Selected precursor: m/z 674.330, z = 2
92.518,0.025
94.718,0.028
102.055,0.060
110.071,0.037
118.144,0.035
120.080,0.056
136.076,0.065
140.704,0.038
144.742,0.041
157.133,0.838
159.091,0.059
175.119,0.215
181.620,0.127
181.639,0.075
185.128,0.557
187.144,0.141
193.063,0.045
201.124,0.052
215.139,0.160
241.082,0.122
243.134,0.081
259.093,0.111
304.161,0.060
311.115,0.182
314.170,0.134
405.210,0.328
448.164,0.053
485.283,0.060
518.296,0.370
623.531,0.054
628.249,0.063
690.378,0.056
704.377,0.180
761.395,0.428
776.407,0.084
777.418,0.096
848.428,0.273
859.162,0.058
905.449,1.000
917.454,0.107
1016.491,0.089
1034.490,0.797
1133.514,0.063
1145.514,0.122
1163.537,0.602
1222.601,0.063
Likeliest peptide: ALEEGSGWITER
Confidence: very high
Alternative assignments: nothing close
Modified residues: none | Molecular formula: C58H90N16O21 | Monoisotopic mass: 1346.6466 Da | Bonds covered: 10 of 11 | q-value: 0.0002 | Observed mass: 1346.645 Da | Peptide ends: one end was not made by the enzyme
Annotation: y1 (175.119), y2 (304.161), y3 (405.210), y4 (518.296), y5 (704.377), y6 (761.395), y7 (848.428), y8 (905.449), y9 (1034.490), y10 (1163.537), b2 (185.128), b3 (314.170), y9-H2O (1016.491), y10-H2O (1145.514), a2 (157.133), IT-CO internal (187.144), IT internal (215.139), EE-H2O internal (241.082), LE internal (243.134), EE internal (259.093), immonium E (102.055), immonium W (159.091)

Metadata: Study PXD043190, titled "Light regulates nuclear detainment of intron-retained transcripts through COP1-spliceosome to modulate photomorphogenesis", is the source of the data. The biological source of the sample is Arabidopsis thaliana. The sample: genotype: DCS2 overexpression (YFP tag); treatment: immunoprecipitation bait DCS2 (YFP tag). Digested with trypsin. Precursors were fragmented using HCD; instrument: Orbitrap Fusion.